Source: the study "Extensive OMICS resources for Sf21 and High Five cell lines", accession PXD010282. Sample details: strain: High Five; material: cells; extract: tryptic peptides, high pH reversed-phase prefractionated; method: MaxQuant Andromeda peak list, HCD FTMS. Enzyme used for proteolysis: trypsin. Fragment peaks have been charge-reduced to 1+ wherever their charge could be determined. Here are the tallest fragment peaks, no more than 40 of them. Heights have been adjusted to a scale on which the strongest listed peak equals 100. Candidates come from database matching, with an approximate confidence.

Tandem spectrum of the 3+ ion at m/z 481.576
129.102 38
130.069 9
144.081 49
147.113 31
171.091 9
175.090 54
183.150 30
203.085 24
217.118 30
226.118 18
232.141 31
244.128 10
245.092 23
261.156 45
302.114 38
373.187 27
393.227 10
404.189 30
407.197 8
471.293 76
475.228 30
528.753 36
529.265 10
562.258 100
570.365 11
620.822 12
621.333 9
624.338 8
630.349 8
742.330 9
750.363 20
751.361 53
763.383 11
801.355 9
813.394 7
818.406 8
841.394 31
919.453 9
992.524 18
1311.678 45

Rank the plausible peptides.
1. MAAIHSM(+15.99)DVPLNK: almost certain, 99%

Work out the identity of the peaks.
  147.113 y1
  261.156 y2
  471.293 y4
  570.365 y5
  919.453 y8
  620.822 y11(2+)
  1311.678 y12
  203.085 b2
  129.102 y1-H2O
  244.128 y2-NH3
  992.524 y9-CH4SO
  175.090 a2
  393.227 AAIH internal

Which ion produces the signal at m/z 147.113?
The signal at m/z 147.113 is annotated y1: the last residue (K), charge 1+.

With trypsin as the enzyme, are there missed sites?
No missed sites.

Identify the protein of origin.
Choline/ethanolamine kinase isoform X1 (LOC113498523, A0A7E5W153, Trichoplusia ni), residues 198 to 210.

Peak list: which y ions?
y1, y2, y4, y5, y8, y11 and y12.